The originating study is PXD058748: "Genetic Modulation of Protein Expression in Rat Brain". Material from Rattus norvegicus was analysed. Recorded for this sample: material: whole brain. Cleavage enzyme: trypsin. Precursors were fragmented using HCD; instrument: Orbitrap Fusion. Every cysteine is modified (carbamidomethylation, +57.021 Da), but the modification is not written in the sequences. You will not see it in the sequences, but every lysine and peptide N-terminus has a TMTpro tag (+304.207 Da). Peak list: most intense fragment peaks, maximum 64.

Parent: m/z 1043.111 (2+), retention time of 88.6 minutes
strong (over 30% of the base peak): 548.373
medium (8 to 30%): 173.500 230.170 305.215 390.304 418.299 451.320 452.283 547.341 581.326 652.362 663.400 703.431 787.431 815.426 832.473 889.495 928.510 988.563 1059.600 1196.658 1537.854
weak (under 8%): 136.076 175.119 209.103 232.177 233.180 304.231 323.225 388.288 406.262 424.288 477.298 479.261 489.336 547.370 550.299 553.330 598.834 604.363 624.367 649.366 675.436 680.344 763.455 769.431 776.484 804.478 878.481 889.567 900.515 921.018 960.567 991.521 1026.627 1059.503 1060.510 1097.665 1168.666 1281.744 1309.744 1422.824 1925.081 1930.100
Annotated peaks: 451.320 (y1) | 548.373 (y2) | 663.400 (y3) | 776.484 (y4) | 889.567 (y5) | 1026.627 (y6) | 1097.665 (y7) | 418.299 (b1) | 547.341 (b2) | 604.363 (b3) | 703.431 (b4) | 832.473 (b5) | 889.495 (b6) | 988.563 (b7) | 1059.600 (b8) | 1196.658 (b9) | 598.834 (b9^2) | 1309.744 (b10) | 1422.824 (b11) | 1537.854 (b12) | 769.431 (b12^2) | 390.304 (a1) | 675.436 (a4) | 804.478 (a5) | 960.567 (a7) | 1168.666 (a9) | 1281.744 (a10) | 209.103 (int AH) | 479.261 (int HIID) | 305.215 (intact tag)
Top hit: LEGVEGVAHIIDPK
How sure: 99%
PTMs: only the fixed ones; Formula: C82[13C]14H159N19[15N]4O27; Calculated mass: 2084.2127 Da; Cleavages seen: 13 of 13; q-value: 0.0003; Residues whose order the peaks leave open: none